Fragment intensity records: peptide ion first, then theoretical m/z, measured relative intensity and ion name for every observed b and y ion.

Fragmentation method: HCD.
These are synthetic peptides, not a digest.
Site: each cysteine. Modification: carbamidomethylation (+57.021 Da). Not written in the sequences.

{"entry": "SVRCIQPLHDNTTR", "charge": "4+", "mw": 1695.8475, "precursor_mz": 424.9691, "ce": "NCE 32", "peakList": [[175.119,10,"y1+"],[187.108,14,"b2+"],[189.111,1,"y3++"],[246.132,3,"y4++"],[252.123,4,"b4++"],[276.167,4,"y2+"],[308.665,3,"b5++"],[318.498,2,"y8+++"],[343.209,10,"b3+"],[372.175,100,"y6++"],[377.214,5,"y3+"],[428.717,16,"y7++"],[477.244,54,"y8++"],[491.257,30,"y4+"],[503.239,34,"b4+"],[504.256,20,"y12+++"],[537.279,3,"y13+++"],[606.284,60,"y5+"],[616.324,30,"b5+"],[743.343,55,"y6+"],[856.427,15,"y7+"],[953.480,2,"y8+"]]}

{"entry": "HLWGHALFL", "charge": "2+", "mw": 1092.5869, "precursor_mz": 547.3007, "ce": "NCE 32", "peakList": [[132.102,4,"y1+"],[251.150,17,"b2+"],[279.170,20,"y2+"],[316.159,81,"b5++"],[351.677,100,"b6++"],[408.219,32,"b7++"],[437.230,2,"b3+"],[481.753,6,"b8++"],[494.251,5,"b4+"],[631.310,13,"b5+"],[702.347,22,"b6+"],[815.431,13,"b7+"],[843.451,2,"y7+"],[956.535,2,"y8+"]]}

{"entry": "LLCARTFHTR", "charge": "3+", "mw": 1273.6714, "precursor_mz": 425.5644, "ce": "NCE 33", "peakList": [[175.119,20,"y1+"],[207.116,2,"y3++"],[227.175,3,"b2+"],[276.167,4,"y2+"],[409.225,1,"y6++"],[413.226,4,"y3+"],[444.744,10,"y7++"],[500.263,1,"b8++"],[524.759,100,"y8++"],[550.787,1,"b9++"],[581.301,70,"y9++"],[661.342,6,"y5+"],[715.392,1,"b6+"]]}

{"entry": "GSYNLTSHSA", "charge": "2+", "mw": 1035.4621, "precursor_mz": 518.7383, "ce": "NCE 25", "peakList": [[145.061,10,"b2+"],[177.087,6,"y2+"],[251.616,1,"y5++"],[308.124,4,"b3+"],[308.158,1,"y6++"],[314.146,16,"y3+"],[365.180,1,"y7++"],[401.178,30,"y4+"],[422.167,12,"b4+"],[430.698,1,"b8++"],[446.712,32,"y8++"],[474.215,1,"b9++"],[490.228,15,"y9++"],[502.226,100,"y5+"],[535.251,16,"b5+"],[615.310,51,"y6+"],[636.299,3,"b6+"],[723.331,1,"b7+"],[729.353,63,"y7+"],[860.390,3,"b8+"],[892.416,17,"y8+"],[947.422,1,"b9+"]]}

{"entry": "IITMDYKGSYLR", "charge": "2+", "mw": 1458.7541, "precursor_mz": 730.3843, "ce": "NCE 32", "peakList": [[175.119,26,"y1+"],[227.175,44,"b2+"],[328.223,22,"b3+"],[443.743,11,"y7++"],[501.256,16,"y8++"],[538.298,8,"y4+"],[566.776,26,"y9++"],[595.320,74,"y5+"],[617.300,100,"y10++"],[673.842,40,"y11++"],[723.415,46,"y6+"],[886.478,70,"y7+"],[1001.505,80,"y8+"],[1132.546,41,"y9+"],[1233.593,98,"y10+"]]}

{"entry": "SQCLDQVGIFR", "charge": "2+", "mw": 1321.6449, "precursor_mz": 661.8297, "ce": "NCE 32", "peakList": [[175.119,11,"y1+"],[216.098,64,"b2+"],[322.187,25,"y2+"],[376.129,31,"b3+"],[435.271,5,"y3+"],[489.213,2,"b4+"],[492.293,54,"y4+"],[554.284,5,"y9++"],[591.361,27,"y5+"],[604.240,3,"b5+"],[618.314,1,"y10++"],[719.420,37,"y6+"],[732.298,1,"b6+"],[831.367,1,"b7+"],[834.447,75,"y7+"],[947.531,48,"y8+"],[1107.562,100,"y9+"]]}

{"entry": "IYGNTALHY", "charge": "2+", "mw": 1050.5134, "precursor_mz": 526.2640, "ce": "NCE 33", "peakList": [[182.081,11,"y1+"],[277.155,15,"b2+"],[319.140,100,"y2+"],[334.176,3,"b3+"],[432.224,20,"y3+"],[448.219,1,"b4+"],[469.722,3,"y8++"],[503.261,9,"y4+"],[549.267,4,"b5+"],[604.309,9,"y5+"],[620.304,3,"b6+"],[718.352,8,"y6+"],[775.373,82,"y7+"],[870.447,1,"b8+"],[938.437,48,"y8+"]]}

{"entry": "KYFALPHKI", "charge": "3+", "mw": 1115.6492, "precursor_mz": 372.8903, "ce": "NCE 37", "peakList": [[132.102,7,"y1+"],[247.658,12,"y4++"],[260.197,100,"y2+"],[292.166,14,"b2+"],[397.256,68,"y3+"],[439.234,25,"b3+"],[494.309,44,"y4+"],[510.271,45,"b4+"],[678.430,4,"y6+"]]}

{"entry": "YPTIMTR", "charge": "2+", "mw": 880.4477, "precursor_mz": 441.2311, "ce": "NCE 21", "peakList": [[175.119,1,"y1+"],[260.649,1,"y4++"],[261.123,17,"b2+"],[276.167,2,"y2+"],[311.173,3,"y5++"],[359.699,100,"y6++"],[362.171,3,"b3+"],[407.207,16,"y3+"],[475.255,1,"b4+"],[520.291,12,"y4+"],[606.296,1,"b5+"],[621.339,42,"y5+"],[707.343,1,"b6+"],[718.392,19,"y6+"]]}

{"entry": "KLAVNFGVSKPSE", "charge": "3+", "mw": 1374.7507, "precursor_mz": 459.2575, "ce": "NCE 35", "peakList": [[148.060,43,"y1+"],[235.092,9,"y2+"],[242.186,2,"b2+"],[263.671,2,"b5++"],[274.140,1,"y5++"],[313.223,11,"b3+"],[332.145,100,"y3+"],[337.205,1,"b6++"],[365.716,1,"b7++"],[412.292,18,"b4+"],[458.766,1,"b9++"],[460.240,10,"y4+"],[526.335,33,"b5+"],[532.275,3,"y10++"],[547.272,52,"y5+"],[571.340,9,"b11++"],[646.341,14,"y6+"],[673.403,4,"b6+"],[703.362,16,"y7+"],[730.425,11,"b7+"],[850.430,2,"y8+"]]}

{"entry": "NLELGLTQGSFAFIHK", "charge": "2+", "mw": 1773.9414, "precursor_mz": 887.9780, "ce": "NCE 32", "peakList": [[147.113,7,"y1+"],[228.134,100,"b2+"],[284.172,36,"y2+"],[357.177,76,"b3+"],[397.256,13,"y3+"],[470.261,7,"b4+"],[527.282,14,"b5+"],[544.324,15,"y4+"],[568.298,2,"y10++"],[615.361,10,"y5+"],[640.366,5,"b6+"],[653.351,1,"y12++"],[709.893,4,"y13++"],[741.414,3,"b7+"],[762.430,8,"y6+"],[774.414,2,"y14++"],[830.956,1,"y15++"],[849.462,6,"y7+"],[869.473,1,"b8+"],[906.483,32,"y8+"],[1034.542,10,"y9+"],[1135.589,44,"y10+"],[1160.595,4,"b11+"],[1231.632,2,"b12+"],[1248.674,13,"y11+"],[1305.695,46,"y12+"],[1418.779,18,"y13+"],[1547.822,7,"y14+"]]}

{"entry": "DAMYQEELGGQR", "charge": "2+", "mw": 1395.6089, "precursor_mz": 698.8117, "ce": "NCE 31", "peakList": [[175.119,15,"y1+"],[187.071,33,"b2+"],[303.178,4,"y2+"],[318.112,52,"b3+"],[360.199,12,"y3+"],[417.220,61,"y4+"],[458.728,2,"y8++"],[481.175,7,"b4+"],[530.305,42,"y5+"],[540.259,5,"y9++"],[605.780,1,"y10++"],[609.234,2,"b5+"],[659.347,48,"y6+"],[788.390,100,"y7+"],[916.448,100,"y8+"],[1079.512,87,"y9+"],[1210.552,10,"y10+"]]}

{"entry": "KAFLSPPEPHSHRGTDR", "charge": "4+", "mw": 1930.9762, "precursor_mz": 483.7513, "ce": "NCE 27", "peakList": [[175.119,10,"y1+"],[200.139,4,"b2+"],[274.166,2,"b5++"],[322.494,1,"y8+++"],[322.692,6,"b6++"],[347.208,3,"b3+"],[354.844,72,"y9+++"],[371.218,3,"b7++"],[414.707,9,"y7++"],[430.210,7,"y11+++"],[460.292,11,"b4+"],[462.560,91,"y12+++"],[491.571,19,"y13+++"],[531.763,100,"y9++"],[547.324,37,"b5+"],[578.289,6,"y15+++"],[586.629,2,"b16+++"],[596.284,13,"y10++"],[601.968,7,"y16+++"],[644.377,11,"b6+"],[644.811,79,"y11++"],[693.337,28,"y12++"],[736.853,26,"y13++"],[793.395,7,"y14++"],[870.472,13,"b8+"]]}

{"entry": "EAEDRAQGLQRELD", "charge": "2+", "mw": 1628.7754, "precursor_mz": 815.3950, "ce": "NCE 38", "peakList": [[134.045,5,"y1+"],[201.087,18,"b2+"],[247.129,8,"y2+"],[330.130,2,"b3+"],[376.171,2,"y3+"],[429.191,1,"b8++"],[445.157,2,"b4+"],[532.273,13,"y4+"],[593.320,100,"y10++"],[601.258,17,"b5+"],[627.813,34,"b11++"],[650.834,53,"y11++"],[660.331,9,"y5+"],[672.295,7,"b6+"],[692.334,43,"b12++"],[715.355,3,"y12++"],[748.876,27,"b13++"],[750.874,36,"y13++"],[773.415,7,"y6+"],[800.353,16,"b7+"],[830.437,35,"y7+"],[857.375,11,"b8+"],[958.495,16,"y8+"],[970.459,19,"b9+"],[1029.532,35,"y9+"],[1098.517,11,"b10+"]]}